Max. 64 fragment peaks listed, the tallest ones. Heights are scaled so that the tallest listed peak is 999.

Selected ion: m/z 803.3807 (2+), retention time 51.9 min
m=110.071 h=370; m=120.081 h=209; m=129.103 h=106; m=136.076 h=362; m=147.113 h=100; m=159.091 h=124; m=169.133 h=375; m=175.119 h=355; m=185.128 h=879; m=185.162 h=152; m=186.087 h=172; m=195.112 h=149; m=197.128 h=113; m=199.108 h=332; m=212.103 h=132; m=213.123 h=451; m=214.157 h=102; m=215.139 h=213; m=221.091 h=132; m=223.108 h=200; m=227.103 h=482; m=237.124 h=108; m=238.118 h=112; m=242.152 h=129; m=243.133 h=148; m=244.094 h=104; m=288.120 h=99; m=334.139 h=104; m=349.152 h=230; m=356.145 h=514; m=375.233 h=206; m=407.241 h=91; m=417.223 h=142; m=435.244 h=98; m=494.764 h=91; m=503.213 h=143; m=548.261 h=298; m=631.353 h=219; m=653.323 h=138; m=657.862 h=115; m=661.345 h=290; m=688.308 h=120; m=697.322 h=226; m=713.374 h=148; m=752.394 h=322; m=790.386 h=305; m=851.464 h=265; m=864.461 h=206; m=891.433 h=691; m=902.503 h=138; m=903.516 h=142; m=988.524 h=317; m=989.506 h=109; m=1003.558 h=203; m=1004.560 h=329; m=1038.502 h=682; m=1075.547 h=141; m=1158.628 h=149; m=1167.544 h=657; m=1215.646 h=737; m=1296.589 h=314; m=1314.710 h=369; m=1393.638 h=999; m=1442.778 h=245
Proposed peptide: (+26.02)-VSPEEFTEIMNQR (fair)
Observed mass: 1604.747 Da
Fragment matches: {"175.119": "y1", "417.223": "y3", "548.261": "y4", "661.345": "y5", "790.386": "y6", "891.433": "y7", "1038.502": "y8", "1167.544": "y9", "1296.589": "y10", "1393.638": "y11", "697.322": "y11^2+", "213.123": "b2", "195.112": "b2-H2O", "185.128": "a2", "199.108": "int(PE-CO)", "215.139": "int(EI-CO)", "227.103": "int(PE)", "243.133": "int(EI)", "356.145": "int(PEE)", "503.213": "int(PEEF)", "120.081": "F immonium"}

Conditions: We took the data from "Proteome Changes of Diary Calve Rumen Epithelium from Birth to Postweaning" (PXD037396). Sampled organism(s): Bos taurus. Sample conditions: strain: Holstein; material: rumen epithelium. Protease for the digest: trypsin. Fragmentation was carried out by HCD, with Q Exactive HF as the instrument.